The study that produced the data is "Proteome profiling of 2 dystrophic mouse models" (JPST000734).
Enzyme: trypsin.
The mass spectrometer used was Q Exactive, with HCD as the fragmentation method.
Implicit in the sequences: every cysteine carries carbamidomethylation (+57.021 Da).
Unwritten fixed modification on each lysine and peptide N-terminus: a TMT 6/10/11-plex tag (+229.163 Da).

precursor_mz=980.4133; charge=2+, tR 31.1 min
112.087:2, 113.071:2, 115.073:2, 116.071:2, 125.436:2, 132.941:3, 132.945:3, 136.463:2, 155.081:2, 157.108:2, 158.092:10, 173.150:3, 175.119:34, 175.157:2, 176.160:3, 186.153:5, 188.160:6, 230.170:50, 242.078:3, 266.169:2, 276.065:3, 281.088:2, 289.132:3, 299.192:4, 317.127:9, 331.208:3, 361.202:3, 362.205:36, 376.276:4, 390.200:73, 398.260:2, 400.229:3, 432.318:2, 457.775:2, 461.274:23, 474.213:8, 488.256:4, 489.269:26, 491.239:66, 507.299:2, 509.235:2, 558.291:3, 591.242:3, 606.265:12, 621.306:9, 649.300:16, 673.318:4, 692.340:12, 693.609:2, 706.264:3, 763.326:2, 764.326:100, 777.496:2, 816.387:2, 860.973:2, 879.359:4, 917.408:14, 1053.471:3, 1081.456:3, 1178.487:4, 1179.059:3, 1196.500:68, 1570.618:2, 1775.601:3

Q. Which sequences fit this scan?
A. CVCDPGYSGEDCGVR
Match confidence: confident, 99%

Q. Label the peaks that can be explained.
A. 112.087 (imm R-NH3), 155.081 (int. PG), 157.108 (y1-H2O), 158.092 (y1-NH3), 175.119 (y1), 230.170 (cleaved tag), 276.065 (int. CD), 317.127 (int. CGV), 331.208 (y3), 362.205 (a1), 390.200 (b1), 461.274 (a2), 474.213 (y4-NH3), 489.269 (b2), 491.239 (y4), 591.242 (int. PGYSGE), 606.265 (y5), 621.306 (a3), 649.300 (b3), 764.326 (b4), 879.359 (y8), 1053.471 (a7), 1081.456 (b7), 1178.487 (y11-H2O), 1196.500 (y11), 1570.618 (y14)

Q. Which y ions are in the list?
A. y1, y3, y4, y5, y8, y11 and y14.

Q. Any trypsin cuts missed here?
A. No missed cleavages.

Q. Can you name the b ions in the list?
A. b1, b2, b3, b4 and b7.

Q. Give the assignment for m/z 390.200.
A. m/z 390.200 = b1; the first residue (C), charge 1+.